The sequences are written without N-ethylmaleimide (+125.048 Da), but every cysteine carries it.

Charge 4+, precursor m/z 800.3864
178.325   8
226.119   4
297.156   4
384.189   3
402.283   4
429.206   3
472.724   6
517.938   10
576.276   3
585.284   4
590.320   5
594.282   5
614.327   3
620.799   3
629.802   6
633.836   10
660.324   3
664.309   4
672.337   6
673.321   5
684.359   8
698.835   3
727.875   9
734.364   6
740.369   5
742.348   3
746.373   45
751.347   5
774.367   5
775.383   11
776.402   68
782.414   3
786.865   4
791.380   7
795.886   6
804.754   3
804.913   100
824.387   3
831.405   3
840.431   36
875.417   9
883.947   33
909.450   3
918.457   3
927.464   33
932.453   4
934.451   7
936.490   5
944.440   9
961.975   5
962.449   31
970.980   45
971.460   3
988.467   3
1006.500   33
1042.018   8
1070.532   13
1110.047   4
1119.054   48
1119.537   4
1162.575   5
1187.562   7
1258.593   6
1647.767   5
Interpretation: FRGGGANGGTSPGAASSSAGPSTSSRPPQPSAPSR - confident, 99%
Mods: none
Monoisotopic mass: 3197.5198 Da
Precursor mass error: -1.0 ppm
Matched intensity: 91%
Bond coverage: 19 of 34
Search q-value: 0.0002
Organism: Rhodotorula toruloides
Precursor neutral mass: 3197.516 Da
Fragment annotation: internal PQ (226.119) | internal PGAA (297.156) | internal QPSA (384.189) | b10-H2O++ (429.206) | b11-H2O++ (472.724) | y15+++ (517.938) | b14-H2O++ (585.284) | y11++ (590.320) | b14++ (594.282) | y6 (614.327) | b15-H2O++ (620.799) | b15++ (629.802) | y12++ (633.836) | b7 (660.324) | b16-H2O++ (664.309) | b16++ (673.321) | y13++ (684.359) | y14++ (727.875) | y24+++ (746.373) | b18-H2O++ (751.347) | b9 (774.367) | y25+++ (775.383) | y15++ (776.402) | b19-H2O++ (786.865) | prec-H2O++++ (795.886) | y16++ (804.913) | b20++ (824.387) | y17++ (840.431) | b10 (875.417) | y18++ (883.947) | y19-H2O++ (918.457) | y19++ (927.464) | a11 (934.451) | y9 (936.490) | b11-H2O (944.440) | y20-H2O++ (961.975) | b11 (962.449) | y20++ (970.980) | y21++ (1006.500) | y22++ (1042.018) | y23++ (1070.532) | y24-H2O++ (1110.047) | y24++ (1119.054) | y25++ (1162.575) | b14 (1187.562) | b15 (1258.593) | b20 (1647.767)

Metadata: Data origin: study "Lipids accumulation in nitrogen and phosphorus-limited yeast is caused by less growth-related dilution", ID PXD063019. Species in the dataset: Yarrowia lipolytica and Rhodotorula toruloides. The sample: strain: IFO0880; material: cells; method: label-free data-dependent acquisition, Orbitrap Fusion Lumos. Protein digestion was performed with trypsin. The spectra were recorded with HCD fragmentation.